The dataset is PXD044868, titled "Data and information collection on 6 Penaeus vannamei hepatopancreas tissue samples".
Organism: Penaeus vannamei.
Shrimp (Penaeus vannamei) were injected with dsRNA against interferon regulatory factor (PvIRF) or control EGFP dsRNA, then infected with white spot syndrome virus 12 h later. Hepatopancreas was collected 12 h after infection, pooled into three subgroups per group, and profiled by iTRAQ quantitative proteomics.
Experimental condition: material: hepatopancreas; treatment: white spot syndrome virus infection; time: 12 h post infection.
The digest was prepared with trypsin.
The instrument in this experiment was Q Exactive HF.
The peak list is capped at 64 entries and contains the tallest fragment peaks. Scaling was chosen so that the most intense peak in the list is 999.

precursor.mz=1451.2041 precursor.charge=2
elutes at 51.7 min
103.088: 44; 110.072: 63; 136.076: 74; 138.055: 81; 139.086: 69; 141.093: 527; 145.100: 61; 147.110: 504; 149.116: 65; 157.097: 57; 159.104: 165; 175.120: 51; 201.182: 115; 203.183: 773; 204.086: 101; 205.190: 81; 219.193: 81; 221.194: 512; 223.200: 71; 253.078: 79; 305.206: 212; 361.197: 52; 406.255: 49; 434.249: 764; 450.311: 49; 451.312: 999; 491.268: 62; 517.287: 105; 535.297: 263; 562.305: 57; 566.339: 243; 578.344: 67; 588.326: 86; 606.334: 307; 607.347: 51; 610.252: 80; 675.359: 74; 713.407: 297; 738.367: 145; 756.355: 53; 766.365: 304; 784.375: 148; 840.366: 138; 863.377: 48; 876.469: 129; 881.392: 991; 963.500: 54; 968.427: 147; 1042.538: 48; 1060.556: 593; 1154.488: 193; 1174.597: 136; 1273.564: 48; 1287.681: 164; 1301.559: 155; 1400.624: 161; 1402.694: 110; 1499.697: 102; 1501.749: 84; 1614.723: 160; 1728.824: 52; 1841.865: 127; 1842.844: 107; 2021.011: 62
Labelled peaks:
136.08	Imm-Y
406.26	a1
434.25	b1
451.31	y1
517.29	b2-H2O
535.30	b2
566.34	y2
578.34	a3
588.33	b3-H2O
606.33	b3
713.41	y3
738.37	a4
766.37	b4
863.38	b5-H2O
876.47	y4
881.39	b5
963.50	y5
968.43	b6
1042.54	y6-H2O
1060.56	y6
1154.49	b8
1174.60	y7
1273.56	a9
1287.68	y8
1301.56	b9
1400.62	b10
1402.69	y9
1499.70	b11
1501.75	y10
1614.72	b12
1841.87	b14
2021.01	y15
Interpretation: [+304.2054]-ETAC[+57.0215]N[+0.9840]SGEFVVDLNPSYFDK[+304.2054] - 99%
Elemental formula: C114[13C]14H193N29[15N]2O43S | Precursor mass error: -2.2 ppm | Intensity explained: 61% | Bonds covered: 18 of 19 | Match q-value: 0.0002 | Measured neutral mass: 2900.394 Da